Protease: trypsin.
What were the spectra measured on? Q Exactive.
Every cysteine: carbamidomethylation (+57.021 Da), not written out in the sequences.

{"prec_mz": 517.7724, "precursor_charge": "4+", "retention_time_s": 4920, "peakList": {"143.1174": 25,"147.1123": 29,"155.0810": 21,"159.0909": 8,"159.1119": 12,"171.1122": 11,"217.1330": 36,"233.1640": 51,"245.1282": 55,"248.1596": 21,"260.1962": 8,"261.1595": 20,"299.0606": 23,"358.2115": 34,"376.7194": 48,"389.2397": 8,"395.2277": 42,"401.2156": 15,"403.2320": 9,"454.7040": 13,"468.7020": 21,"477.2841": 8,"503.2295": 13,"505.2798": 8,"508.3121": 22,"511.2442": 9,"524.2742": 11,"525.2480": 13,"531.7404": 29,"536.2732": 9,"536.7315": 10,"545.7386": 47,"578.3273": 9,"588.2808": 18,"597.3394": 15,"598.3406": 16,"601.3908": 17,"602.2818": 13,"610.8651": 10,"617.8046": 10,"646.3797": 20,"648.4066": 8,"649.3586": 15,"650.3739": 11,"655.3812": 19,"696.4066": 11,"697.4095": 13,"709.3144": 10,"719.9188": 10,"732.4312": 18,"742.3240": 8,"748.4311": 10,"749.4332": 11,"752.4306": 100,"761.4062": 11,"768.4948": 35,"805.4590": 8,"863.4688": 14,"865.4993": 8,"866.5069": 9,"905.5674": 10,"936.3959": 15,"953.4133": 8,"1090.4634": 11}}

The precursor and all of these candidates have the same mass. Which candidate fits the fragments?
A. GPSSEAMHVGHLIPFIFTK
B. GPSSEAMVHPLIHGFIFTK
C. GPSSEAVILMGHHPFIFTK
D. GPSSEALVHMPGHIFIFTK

A
The b and y ion matches total 12 for A, 6 for B, 8 for C and 6 for D.

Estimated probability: 0.99
Fragment matches:
147.1123 → y1
155.0810 → b2
248.1596 → y2
358.2115 → int(IPF)
376.7194 → y6(2+)
395.2277 → y3
505.2798 → int(PFIF)
508.3121 → y4
536.7315 → b11-H2O(2+)
545.7386 → b11(2+)
578.3273 → y10-NH3(2+)
602.2818 → b12(2+)
655.3812 → y5
752.4306 → y6
953.4133 → b10
1090.4634 → b11
Looks chimeric with: GLMMLVLEK (2+, m/z 517.29): b2 171.1122, y3 389.2397, y5 601.3908, y6 732.4312, y7 863.4688